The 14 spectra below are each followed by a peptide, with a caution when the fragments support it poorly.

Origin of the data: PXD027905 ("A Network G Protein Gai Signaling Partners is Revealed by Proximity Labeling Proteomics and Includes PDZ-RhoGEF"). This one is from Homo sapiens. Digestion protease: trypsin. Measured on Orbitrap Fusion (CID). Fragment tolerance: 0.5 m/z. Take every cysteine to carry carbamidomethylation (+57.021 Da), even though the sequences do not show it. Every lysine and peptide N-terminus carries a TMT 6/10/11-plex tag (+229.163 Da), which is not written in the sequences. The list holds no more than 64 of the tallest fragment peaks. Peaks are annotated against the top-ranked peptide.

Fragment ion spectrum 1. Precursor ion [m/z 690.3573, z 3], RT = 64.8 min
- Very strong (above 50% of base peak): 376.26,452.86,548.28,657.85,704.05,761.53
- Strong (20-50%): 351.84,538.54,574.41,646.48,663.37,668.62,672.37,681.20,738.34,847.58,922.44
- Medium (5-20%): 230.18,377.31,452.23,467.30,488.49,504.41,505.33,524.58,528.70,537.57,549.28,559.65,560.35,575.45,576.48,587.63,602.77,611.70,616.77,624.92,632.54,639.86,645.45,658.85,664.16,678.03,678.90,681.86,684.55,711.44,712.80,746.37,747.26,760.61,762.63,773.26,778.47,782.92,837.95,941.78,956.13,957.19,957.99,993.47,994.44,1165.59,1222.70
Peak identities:
* 376.26 = y1 +K
* 548.28 = y3 +GD
* 663.37 = y4 +N(deam)
* 778.47 = y5 +D
* 922.44 = y7 +GS
* 1165.59 = y10 +SGV
* 351.84 = b2^2+ +KD
* 574.41 = b7^2+
* 602.77 = b8^2+ +G
* 646.48 = b9^2+ +S
* 704.05 = b10^2+ +D
* 847.58 = b13^2+ +N(deam)GD
* 452.86 = b4^2+ or y7-H2O^2+
* 761.53 = a3 or b11^2+
* 377.31 = y1 isotope
* 549.28 = y3 isotope
Assignment: KDSDSGVGSDN(deam)GDK (confident)
Formula: C76[13C]12H144N19[15N]3O34
Calculated mass: 2068.0529 Da

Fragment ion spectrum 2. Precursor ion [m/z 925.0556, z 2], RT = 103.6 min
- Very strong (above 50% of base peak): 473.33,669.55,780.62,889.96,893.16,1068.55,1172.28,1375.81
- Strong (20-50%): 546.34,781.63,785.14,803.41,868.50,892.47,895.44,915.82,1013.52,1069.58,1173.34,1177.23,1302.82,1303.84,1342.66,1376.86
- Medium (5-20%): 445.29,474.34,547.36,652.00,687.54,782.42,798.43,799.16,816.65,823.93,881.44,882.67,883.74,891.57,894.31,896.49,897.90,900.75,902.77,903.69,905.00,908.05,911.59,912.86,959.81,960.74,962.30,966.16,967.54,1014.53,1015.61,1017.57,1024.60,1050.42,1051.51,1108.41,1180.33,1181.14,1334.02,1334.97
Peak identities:
* 473.33 = y2 +PK
* 780.62 = y5 +PPI
* 881.44 = y6 +T
* 1302.82 = y11
* 652.00 = y11^2+
* 445.29 = b2 +SQ
* 546.34 = b3 +T
* 967.54 = b8
* 1068.55 = b9 +T
* 1375.81 = b12 +PPI
* 868.50 = a7
* 1051.51 = b9-NH3 or y8
* 915.82 = precursor-H2O^2+
* 474.34 = y2 isotope
* 547.36 = b3 isotope
* 781.63 = y5 isotope
* 1069.58 = b9 isotope
* 1303.84 = y11 isotope
* 1376.86 = b12 isotope
Assignment: SQTPPGVATPPIPK as its M+1 isotope (confident)
Formula: C79[13C]8H144N18[15N]2O23
Calculated mass: 1847.0922 Da

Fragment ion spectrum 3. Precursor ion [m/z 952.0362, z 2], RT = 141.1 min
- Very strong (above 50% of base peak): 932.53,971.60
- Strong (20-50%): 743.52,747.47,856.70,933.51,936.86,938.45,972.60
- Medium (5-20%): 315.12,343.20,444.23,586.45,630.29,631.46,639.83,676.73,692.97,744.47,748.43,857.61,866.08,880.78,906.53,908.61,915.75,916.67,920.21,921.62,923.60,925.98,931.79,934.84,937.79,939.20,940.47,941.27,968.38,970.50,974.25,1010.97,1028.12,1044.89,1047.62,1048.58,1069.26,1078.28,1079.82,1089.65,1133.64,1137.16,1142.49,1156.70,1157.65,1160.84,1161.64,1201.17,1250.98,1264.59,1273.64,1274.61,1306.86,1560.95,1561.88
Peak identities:
* 747.47 = y6
* 932.53 = y8 +GQ
* 1047.62 = y9 +N(deam)
* 1273.64 = y11 +LL
* 1560.95 = y13 +TW
* 343.20 = b1 +I
* 444.23 = b2 +T
* 630.29 = b3 +W
* 743.52 = b4 +L
* 856.70 = b5 +L
* 971.60 = b6 +N(deam)
* 1156.70 = b8 +GQ
* 744.47 = b4 isotope
* 748.43 = y6 isotope
* 857.61 = b5 isotope
* 933.51 = y8 isotope
* 972.60 = b6 isotope
* 1157.65 = b8 isotope
Assignment: ITWLLN(deam)GQPIQYAR (confident)
Formula: C86[13C]4H140N21[15N]O23
Calculated mass: 1902.0566 Da

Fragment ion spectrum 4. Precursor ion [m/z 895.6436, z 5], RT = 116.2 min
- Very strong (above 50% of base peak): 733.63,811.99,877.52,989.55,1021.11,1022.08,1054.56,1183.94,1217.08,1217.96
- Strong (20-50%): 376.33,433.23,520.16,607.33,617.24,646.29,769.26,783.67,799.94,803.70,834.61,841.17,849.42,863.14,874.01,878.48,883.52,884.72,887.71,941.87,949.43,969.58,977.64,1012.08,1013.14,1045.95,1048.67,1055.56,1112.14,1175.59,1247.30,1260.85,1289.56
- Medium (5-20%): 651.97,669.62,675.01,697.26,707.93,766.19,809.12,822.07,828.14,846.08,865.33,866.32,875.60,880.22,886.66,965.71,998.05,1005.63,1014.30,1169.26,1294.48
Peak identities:
* 376.33 = y1 +K
* 520.16 = y3 +GS
* 607.33 = y4 +S
* 834.61 = y11^2+
* 949.43 = y13^2+ +TE
* 1054.56 = y15^2+ +PI
* 1112.14 = y16^2+ +D
* 1217.08 = y18^2+ +PL
* 811.99 = y18^3+
* 1260.85 = y19^2+ +S
* 1048.67 = b7
* 733.63 = b12^2+
* 884.72 = b15^2+ +STN
* 941.87 = b16^2+ +D
* 977.64 = b17^2+ +A
* 1021.11 = b18^2+ +S
* 1183.94 = b21^2+ +PLD
Assignment: RGDVIDYSSSGVSTNDASPLDPITEEDEKSDQSGSK as its M+1 isotope (doubtful) or RGDVIDYSSSGVSTN(deam)DASPLDPITEEDEKSDQSGSK (doubtful) or R(cit)GDVIDYSSSGVSTNDASPLDPITEEDEKSDQSGSK (doubtful)

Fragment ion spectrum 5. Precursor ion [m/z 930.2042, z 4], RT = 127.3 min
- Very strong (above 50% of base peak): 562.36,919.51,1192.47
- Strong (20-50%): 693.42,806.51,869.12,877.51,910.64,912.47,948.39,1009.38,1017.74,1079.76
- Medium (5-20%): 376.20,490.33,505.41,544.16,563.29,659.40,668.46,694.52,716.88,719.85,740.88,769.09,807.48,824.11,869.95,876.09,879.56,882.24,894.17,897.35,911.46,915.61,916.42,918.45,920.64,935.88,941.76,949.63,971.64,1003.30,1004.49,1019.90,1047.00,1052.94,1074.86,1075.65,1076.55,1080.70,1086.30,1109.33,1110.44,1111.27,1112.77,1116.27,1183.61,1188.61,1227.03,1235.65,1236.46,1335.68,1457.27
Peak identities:
* 376.20 = y1 +K
* 505.41 = y2 +E
* 562.36 = y3 +G
* 693.42 = y4 +M
* 806.51 = y5 +L
* 877.51 = y6 +A
* 948.39 = y7 +A
* 1335.68 = y11
* 668.46 = y11^2+
* 659.40 = b4
* 1183.61 = b10
* 769.09 = b13^2+ +HSE
* 869.12 = b15^2+ +AE
* 919.51 = b16^2+ +T
* 1017.74 = b18^2+ +PV
* 1110.44 = b20^2+ +DA
* 1192.47 = b21^2+ +Y
* 1235.65 = b22^2+ +S
* 1047.00 = y18-H2O^2+
* 910.64 = b16-H2O^2+
* 563.29 = y3 isotope
* 694.52 = y4 isotope
* 807.48 = y5 isotope
Assignment: EEGNPVASLGHSEAETPVDAYSN(deam)GQAALMGEK (fairly confident)
Formula: C152[13C]8H251N39[15N]2O58S
Calculated mass: 3716.7881 Da

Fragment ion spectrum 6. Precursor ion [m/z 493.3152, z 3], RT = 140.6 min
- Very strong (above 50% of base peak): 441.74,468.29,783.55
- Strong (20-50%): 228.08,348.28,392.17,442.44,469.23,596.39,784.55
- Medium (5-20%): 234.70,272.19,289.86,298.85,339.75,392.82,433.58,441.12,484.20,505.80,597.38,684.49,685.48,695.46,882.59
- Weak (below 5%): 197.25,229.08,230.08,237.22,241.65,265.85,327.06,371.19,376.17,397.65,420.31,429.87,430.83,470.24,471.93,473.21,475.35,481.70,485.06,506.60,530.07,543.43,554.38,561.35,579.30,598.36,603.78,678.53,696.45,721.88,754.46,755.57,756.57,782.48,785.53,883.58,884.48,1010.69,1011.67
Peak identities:
* 272.19 = y2 +PR
* 371.19 = y3 +V
* 468.29 = y4 +P
* 234.70 = y4^2+
* 596.39 = y5 +Q
* 298.85 = y5^2+
* 695.46 = y6 +V
* 348.28 = y6^2+
* 397.65 = y7^2+ +V
* 684.49 = b4
* 783.55 = b5 +V
* 392.17 = b5^2+
* 882.59 = b6 +V
* 441.74 = b6^2+
* 1010.69 = b7 +Q
* 505.80 = b7^2+
* 469.23 = y4 isotope
* 597.38 = y5 isotope
* 685.48 = b4 isotope
* 696.45 = y6 isotope
* 784.55 = b5 isotope
* 883.58 = b6 isotope
* 1011.67 = b7 isotope
Assignment: LLDLVVQPVPR (confident)
Formula: C66[13C]4H121N16[15N]O17
Calculated mass: 1476.9231 Da

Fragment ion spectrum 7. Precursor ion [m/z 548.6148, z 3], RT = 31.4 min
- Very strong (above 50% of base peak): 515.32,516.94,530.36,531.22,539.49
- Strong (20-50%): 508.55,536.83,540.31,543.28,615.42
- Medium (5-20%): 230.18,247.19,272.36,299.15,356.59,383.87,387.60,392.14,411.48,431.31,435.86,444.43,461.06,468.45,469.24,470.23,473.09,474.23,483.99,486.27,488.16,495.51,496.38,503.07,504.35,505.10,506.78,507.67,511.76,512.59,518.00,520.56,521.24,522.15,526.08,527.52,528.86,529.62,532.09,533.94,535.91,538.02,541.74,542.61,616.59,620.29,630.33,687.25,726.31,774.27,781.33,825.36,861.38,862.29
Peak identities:
* 486.27 = y4
* 687.25 = y6 +SN
* 774.27 = y7 +S
* 387.60 = y7^2+
* 861.38 = y8 +S
* 431.31 = y8^2+
* 515.32 = y10^2+ +PA
* 615.42 = b4
* 435.86 = b7^2+ +PAS
* 726.31 = b13-H2O^2+
* 469.24 = y4-NH3 or b3-H2O
* 616.59 = b4 isotope
Assignment: AVSQPASSSNHSSR (leaning)

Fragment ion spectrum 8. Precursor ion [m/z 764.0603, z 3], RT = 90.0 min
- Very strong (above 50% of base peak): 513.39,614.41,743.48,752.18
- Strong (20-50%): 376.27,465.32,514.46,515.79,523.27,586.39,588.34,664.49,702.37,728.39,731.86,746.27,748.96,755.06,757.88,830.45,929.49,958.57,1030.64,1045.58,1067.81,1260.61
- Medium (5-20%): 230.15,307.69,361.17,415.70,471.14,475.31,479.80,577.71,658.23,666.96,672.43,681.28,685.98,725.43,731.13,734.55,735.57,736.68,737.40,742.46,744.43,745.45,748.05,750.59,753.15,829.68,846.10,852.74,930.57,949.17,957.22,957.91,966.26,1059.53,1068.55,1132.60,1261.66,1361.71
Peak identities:
* 376.27 = y1 +K
* 1045.58 = y6
* 523.27 = y6^2+
* 731.86 = y10^2+
* 1132.60 = b8
* 614.41 = b9-H2O^2+
* 949.17 = b14-H2O^2+
* 681.28 = y9^2+ or b10^2+
Assignment: EEEDPTTTLDHR(cit)PYK (doubtful) or EEEDPTTTLDHRPYK as its M+1 isotope (doubtful)

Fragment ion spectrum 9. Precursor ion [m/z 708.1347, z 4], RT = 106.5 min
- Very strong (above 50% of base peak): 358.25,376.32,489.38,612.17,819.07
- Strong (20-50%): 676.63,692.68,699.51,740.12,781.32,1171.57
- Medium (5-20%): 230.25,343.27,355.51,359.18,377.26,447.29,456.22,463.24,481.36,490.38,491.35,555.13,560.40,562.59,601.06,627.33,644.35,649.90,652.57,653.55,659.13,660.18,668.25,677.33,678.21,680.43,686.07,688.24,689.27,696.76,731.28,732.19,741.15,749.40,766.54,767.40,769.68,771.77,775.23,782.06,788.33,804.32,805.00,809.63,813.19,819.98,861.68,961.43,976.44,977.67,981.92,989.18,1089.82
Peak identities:
* 376.32 = y1 +K
* 489.38 = y2 +I
* 652.57 = y3 +Y
* 355.51 = y4^2+ +G
* 766.54 = y5 +G
* 676.63 = y12^2+
* 804.32 = y14^2+ +QQ
* 358.25 = b1 +Q
* 809.63 = b6
* 740.12 = b12^2+
* 989.18 = b18^2+
* 1089.82 = b21^2+ +SGG
* 1171.57 = b22^2+ +Y
* 749.40 = y5-NH3
* 680.43 = a5
* 359.18 = b1 isotope
* 377.26 = y1 isotope
* 490.38 = y2 isotope
* 767.40 = y5 isotope
Assignment: QPGPVTN(deam)GQLQQPTTGAASGGYIK (fairly confident)
Formula: C118[13C]8H203N31[15N]2O40
Calculated mass: 2828.5074 Da

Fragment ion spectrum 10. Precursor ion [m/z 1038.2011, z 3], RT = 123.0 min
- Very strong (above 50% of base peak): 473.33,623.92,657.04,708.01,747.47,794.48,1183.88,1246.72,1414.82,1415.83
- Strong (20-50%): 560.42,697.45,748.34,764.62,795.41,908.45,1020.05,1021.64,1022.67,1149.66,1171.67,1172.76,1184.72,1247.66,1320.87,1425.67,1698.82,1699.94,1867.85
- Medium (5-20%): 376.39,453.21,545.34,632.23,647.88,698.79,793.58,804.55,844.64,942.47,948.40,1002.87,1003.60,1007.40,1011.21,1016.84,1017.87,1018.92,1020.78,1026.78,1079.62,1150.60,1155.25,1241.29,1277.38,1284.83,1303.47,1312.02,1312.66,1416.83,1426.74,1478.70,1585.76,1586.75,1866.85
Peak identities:
* 376.39 = y1 +K
* 473.33 = y2 +P
* 560.42 = y3 +S
* 697.45 = y4 +H
* 794.48 = y5 +P
* 908.45 = y6 +N
* 1021.64 = y7 +I
* 1149.66 = y8 +Q
* 1246.72 = y9 +P
* 623.92 = y9^2+
* 1414.82 = y11 +PA
* 708.01 = y11^2+
* 764.62 = y12^2+ +L
* 844.64 = y13^2+ +C
* 1155.25 = y18^2+
* 1183.88 = y19^2+ +G
* 1241.29 = y20^2+ +N(deam)
* 1284.83 = y21^2+ +S
* 545.34 = b3 +TTL
* 747.47 = b5 +SN(deam)
* 804.55 = b6 +G
* 1312.66 = b10
* 657.04 = b10^2+
* 1425.67 = b11 +L
* 1585.76 = b12 +C
* 793.58 = b12^2+
* 1698.82 = b13 +L
* 1866.85 = b15 +PA
* 1277.38 = b21^2+
* 1320.87 = b22^2+ +S
* 1003.60 = y7-H2O
* 748.34 = b5 isotope
* 795.41 = y5 isotope
* 1150.60 = y8 isotope
* 1247.66 = y9 isotope
* 1415.83 = y11 isotope
* 1426.74 = b11 isotope
* 1586.75 = b12 isotope
* 1699.94 = b13 isotope
* 1867.85 = b15 isotope
Assignment: TTLSN(deam)GGCQYLCLPAPQINPHSPK (confident)
Formula: C130[13C]8H220N34[15N]2O41S2
Calculated mass: 3111.5887 Da

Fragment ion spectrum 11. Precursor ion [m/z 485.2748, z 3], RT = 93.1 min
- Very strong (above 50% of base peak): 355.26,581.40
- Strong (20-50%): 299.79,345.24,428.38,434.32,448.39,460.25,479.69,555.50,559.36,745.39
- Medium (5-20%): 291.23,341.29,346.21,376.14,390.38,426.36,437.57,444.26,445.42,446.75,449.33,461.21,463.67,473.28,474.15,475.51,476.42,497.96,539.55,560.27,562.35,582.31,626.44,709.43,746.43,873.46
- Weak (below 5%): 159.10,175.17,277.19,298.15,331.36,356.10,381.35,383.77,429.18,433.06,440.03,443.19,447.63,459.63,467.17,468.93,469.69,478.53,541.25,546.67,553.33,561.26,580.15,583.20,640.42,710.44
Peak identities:
* 175.17 = y1 +R
* 345.24 = y3 +GI
* 460.25 = y4 +N(deam)
* 559.36 = y5 +V
* 745.39 = y6 +W
* 873.46 = y7 +Q
* 437.57 = y7^2+
* 562.35 = y9^2+ +LH
* 331.36 = b1 +T
* 444.26 = b2 +L
* 581.40 = b3 +H
* 291.23 = b3^2+
* 709.43 = b4 +Q
* 355.26 = b4^2+
* 448.39 = b5^2+ +W
* 497.96 = b6^2+ +V
* 555.50 = b7^2+ +N(deam)
* 640.42 = b9^2+ +GI
* 443.19 = y4-NH3
* 426.36 = b2-H2O
* 159.10 = W immonium
* 461.21 = y4 isotope
* 560.27 = y5 isotope
* 582.31 = b3 isotope
* 710.44 = b4 isotope
* 746.43 = y6 isotope
Assignment: TLHQWVN(deam)GIR (confident)
Formula: C63[13C]4H105N18[15N]O17
Calculated mass: 1452.8040 Da

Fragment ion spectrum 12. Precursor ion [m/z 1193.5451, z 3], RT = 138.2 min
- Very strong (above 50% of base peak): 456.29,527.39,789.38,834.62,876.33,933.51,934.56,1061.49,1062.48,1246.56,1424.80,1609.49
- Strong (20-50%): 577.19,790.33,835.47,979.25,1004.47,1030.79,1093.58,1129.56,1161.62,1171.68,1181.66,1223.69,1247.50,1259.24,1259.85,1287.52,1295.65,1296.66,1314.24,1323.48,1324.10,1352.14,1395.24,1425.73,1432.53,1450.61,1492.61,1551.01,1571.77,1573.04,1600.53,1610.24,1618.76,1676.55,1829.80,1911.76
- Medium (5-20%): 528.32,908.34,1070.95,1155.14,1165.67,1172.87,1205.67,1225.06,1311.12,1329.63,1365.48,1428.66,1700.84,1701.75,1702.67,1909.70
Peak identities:
* 577.19 = y5
* 789.38 = y7 +PD
* 876.33 = y8 +S
* 933.51 = y9 +G
* 1004.47 = y10 +A
* 1061.49 = y11 +G
* 1246.56 = y14 +GGA
* 456.29 = b2 +IL
* 527.39 = b3 +A
* 1295.65 = b10
* 1424.80 = b11 +E
* 1571.77 = b12 +F
* 1700.84 = b13 +E
* 1829.80 = b14 +E
* 1223.69 = b20^2+
* 1259.24 = b21^2+ +A
* 1287.52 = b22^2+ +G
* 1323.48 = b23^2+ +A
* 1395.24 = b25^2+ +GS
* 1311.12 = y25-H2O^2+
* 1165.67 = b9-NH3
* 1314.24 = b23-H2O^2+
* 1492.61 = b27-H2O^2+ or b27-NH3^2+
* 528.32 = b3 isotope
* 790.33 = y7 isotope
* 934.56 = y9 isotope
* 1062.48 = y11 isotope
* 1247.50 = y14 isotope
* 1296.66 = b10 isotope
* 1425.73 = b11 isotope
Assignment: ILAPGEEENLEFEEDEEEGGAGAGSPDSFPAR as its M+1 isotope (leaning) or ILAPGEEEN(deam)LEFEEDEEEGGAGAGSPDSFPAR (doubtful)

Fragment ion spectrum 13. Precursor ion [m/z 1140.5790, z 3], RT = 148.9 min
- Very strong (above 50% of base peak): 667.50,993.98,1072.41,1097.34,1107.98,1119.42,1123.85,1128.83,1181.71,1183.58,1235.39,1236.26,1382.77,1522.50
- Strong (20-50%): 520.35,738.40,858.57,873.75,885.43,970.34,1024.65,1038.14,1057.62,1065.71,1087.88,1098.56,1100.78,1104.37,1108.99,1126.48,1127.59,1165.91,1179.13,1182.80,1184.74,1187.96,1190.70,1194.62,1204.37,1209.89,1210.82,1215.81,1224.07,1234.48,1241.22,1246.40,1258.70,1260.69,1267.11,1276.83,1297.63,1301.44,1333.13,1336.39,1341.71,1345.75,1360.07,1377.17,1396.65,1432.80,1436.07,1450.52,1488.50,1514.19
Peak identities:
* 520.35 = y3 +GSK
* 667.50 = y4 +F
* 738.40 = y5 +A
* 885.43 = y6 +F
* 1057.62 = y8 +GD
* 1258.70 = y10 +NS
* 1345.75 = y11 +S
* 1432.80 = y12 +S
* 1104.37 = y20^2+
* 1024.65 = b8
* 1382.77 = b12
* 993.98 = b18^2+
* 1181.71 = b22^2+
* 1377.17 = b26^2+
* 1450.52 = b27^2+ +F
* 1522.50 = b29^2+ +GS
Assignment: IVSFGFGSSTGLSFADLASSNSGDFAFGSK as its M+1 isotope (fairly confident)
Formula: C149[13C]8H234N34[15N]2O49
Calculated mass: 3417.7134 Da

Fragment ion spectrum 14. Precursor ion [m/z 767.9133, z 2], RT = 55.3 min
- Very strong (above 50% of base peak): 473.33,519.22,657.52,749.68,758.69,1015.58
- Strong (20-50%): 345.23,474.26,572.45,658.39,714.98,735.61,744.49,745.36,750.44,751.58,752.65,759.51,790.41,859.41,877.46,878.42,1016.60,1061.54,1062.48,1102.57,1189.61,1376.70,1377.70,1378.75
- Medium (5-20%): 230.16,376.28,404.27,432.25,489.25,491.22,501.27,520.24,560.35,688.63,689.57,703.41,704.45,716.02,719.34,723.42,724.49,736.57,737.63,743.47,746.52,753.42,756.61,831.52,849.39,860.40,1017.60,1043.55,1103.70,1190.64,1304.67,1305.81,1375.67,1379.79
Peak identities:
* 376.28 = y1 +K
* 473.33 = y2 +P
* 560.35 = y3 +S
* 657.52 = y4 +P
* 744.49 = y5 +S
* 831.52 = y6 +S
* 1015.58 = y8 +PS
* 1102.57 = y9 +S
* 1189.61 = y10 +S
* 345.23 = b1 +D
* 432.25 = b2 +S
* 519.22 = b3 +S
* 703.41 = b5 +PS
* 790.41 = b6 +S
* 877.46 = b7 +S
* 1061.54 = b9 +PS
* 501.27 = b3-H2O
* 859.41 = b7-H2O
* 1043.55 = b9-H2O
* 404.27 = a2
* 491.22 = a3
* 758.69 = precursor-H2O^2+
* 474.26 = y2 isotope
* 520.24 = b3 isotope
* 658.39 = y4 isotope
* 860.40 = b7-H2O isotope
* 878.42 = b7 isotope
* 1016.60 = y8 isotope
* 1062.48 = b9 isotope
* 1103.70 = y9 isotope
* 1190.64 = y10 isotope
Assignment: DSSPSSSPSPK as its M+1 isotope (confident)
Formula: C59[13C]8H110N14[15N]2O24
Calculated mass: 1532.8088 Da